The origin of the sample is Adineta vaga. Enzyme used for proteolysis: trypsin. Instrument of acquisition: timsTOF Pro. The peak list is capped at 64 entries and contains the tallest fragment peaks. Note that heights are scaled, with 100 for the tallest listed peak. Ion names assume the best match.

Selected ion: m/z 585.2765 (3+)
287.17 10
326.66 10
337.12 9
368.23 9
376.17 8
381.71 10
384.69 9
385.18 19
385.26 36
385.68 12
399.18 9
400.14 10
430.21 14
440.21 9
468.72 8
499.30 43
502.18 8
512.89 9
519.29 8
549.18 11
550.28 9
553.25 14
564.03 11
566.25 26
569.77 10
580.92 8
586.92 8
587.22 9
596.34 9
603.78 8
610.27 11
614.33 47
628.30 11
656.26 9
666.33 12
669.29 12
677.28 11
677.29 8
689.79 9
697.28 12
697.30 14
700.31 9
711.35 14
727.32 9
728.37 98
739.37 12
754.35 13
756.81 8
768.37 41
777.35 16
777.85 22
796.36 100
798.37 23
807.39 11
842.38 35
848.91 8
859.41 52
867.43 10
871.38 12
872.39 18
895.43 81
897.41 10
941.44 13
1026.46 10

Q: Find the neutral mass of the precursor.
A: 1752.808 Da, found by subtracting 1.00728 from the m/z and multiplying the difference by 3.

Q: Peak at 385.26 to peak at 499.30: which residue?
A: It works out to 114.04, which fits asparagine (N) (residue mass 114.04).

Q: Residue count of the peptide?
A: Residues: 15.

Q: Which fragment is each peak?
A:
m/z 385.26: y3
m/z 499.30: y4
m/z 614.33: y5
m/z 728.37: y6
m/z 859.41: y7
m/z 430.21: y7++
m/z 553.25: b5
m/z 610.27: b6
m/z 796.36: b7
m/z 895.43: b8
m/z 1026.46: b9
m/z 368.23: y3-NH3
m/z 711.35: y6-NH3
m/z 842.38: y7-NH3
m/z 941.44: y8-NH3
m/z 768.37: a7
m/z 867.43: a8

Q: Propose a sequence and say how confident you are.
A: VMAHNGWVMNDNPLR [fairly high, 90%]